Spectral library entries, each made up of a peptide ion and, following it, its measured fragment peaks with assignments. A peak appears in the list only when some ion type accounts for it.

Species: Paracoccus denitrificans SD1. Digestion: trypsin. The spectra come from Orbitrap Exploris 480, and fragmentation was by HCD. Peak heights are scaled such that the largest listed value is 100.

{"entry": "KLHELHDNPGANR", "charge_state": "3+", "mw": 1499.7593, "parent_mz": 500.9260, "mz": [514.27, 110.07, 257.64, 630.30, 175.12, 417.22, 628.32, 495.25, 743.34, 432.19, 880.39, 437.23, 494.25, 686.84, 431.69, 379.72, 360.20, 242.19], "intensity": [100, 95, 59, 56, 44, 36, 33, 17, 17, 15, 15, 14, 13, 13, 10, 10, 10, 8], "ion": ["y5", "immonium H", "y5^2", "y11^2", "y1", "y4", "y6", "precursor-17^3", "y7", "y8-17^2", "y8", "b7^2", "b8^2", "y12^2", "y8-18^2", "b6^2", "y3", "b2"]}
Probability: 0.99

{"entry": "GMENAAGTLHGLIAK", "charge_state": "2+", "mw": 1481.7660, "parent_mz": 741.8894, "mz": [980.59, 909.55, 189.07, 218.15, 161.07, 501.34, 1051.63, 638.40, 129.10, 147.11, 1165.67, 503.19, 200.10, 244.09, 583.34, 110.07, 318.11, 852.53, 751.48, 331.23, 733.38, 486.17, 102.06, 647.86, 1265.62, 297.12, 226.08, 186.09, 432.15, 1152.54, 1294.72, 315.13, 130.09, 104.05, 639.35, 490.80, 557.20, 574.23, 200.14], "intensity": [100, 98, 52, 51, 51, 35, 34, 31, 29, 29, 27, 27, 25, 21, 21, 19, 19, 18, 17, 17, 17, 17, 17, 16, 14, 14, 14, 13, 13, 13, 13, 12, 11, 11, 10, 10, 9, 9, 8], "ion": ["y10", "y9", "b2", "y2", "a2", "y5", "y11", "y6", "y1-18", "y1", "y12", "b5", "int(AAG)", "int(EN)", "y12^2", "immonium H", "b3", "y8", "y7", "y3", "precursor-17^2", "b5-17", "immonium E", "y13^2", "b13", "int(ENA-18)", "int(EN-18)", "int(NA)", "b4", "b12", "y13", "int(ENA)", "y1-17", "immonium M", "y13-17^2", "y10^2", "b6-17", "b6", "y2-18"]}
Probability: 0.99

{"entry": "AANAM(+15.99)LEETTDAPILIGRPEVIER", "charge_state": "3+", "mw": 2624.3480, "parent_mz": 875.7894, "mz": [1019.55, 1076.09, 955.02, 731.94, 890.50, 839.98, 257.12, 1149.60, 328.16, 854.46, 1010.54, 475.20, 1117.61, 789.45, 696.42, 1185.62, 946.02, 333.12, 458.17, 571.25, 1185.12, 300.17, 588.28, 219.08, 1153.12, 524.28, 411.20, 478.27, 186.09, 404.16, 261.13, 1067.09, 717.32, 653.33, 233.13, 938.51, 700.30, 742.41, 516.31, 870.12, 383.20, 560.29, 390.17, 332.16, 1374.80, 1140.59], "intensity": [100, 88, 73, 70, 62, 33, 31, 29, 25, 22, 20, 20, 18, 17, 14, 14, 12, 12, 11, 10, 9, 9, 9, 8, 8, 8, 8, 7, 7, 7, 6, 5, 5, 4, 4, 4, 4, 4, 4, 4, 3, 3, 3, 3, 3, 3], "ion": ["y18^2", "y19^2", "y17^2", "y13^2", "y16^2", "y15^2", "b3", "y20^2", "b4", "precursor-64^3", "y18-18^2", "b5", "y20-64^2", "y14^2", "y12^2", "y21^2 isotope", "y17-18^2", "int(NAM(+15.99))", "b5-17", "b6-17", "y21^2", "a4", "b6", "int(AM(+15.99))", "y21-64^2", "b6-64", "b5-64", "y8^2", "int(AN)", "int(ANAM(+15.99))", "int(M(+15.99)L)", "y19-18^2", "b7", "b7-64", "int(M(+15.99)L-28)", "y8-17", "b7-17", "y6", "y4", "precursor-17^3", "int(RPE)", "a6", "int(M(+15.99)LE)", "int(AM(+15.99)L)", "y12-17", "y20-18^2"]}
Probability: 0.99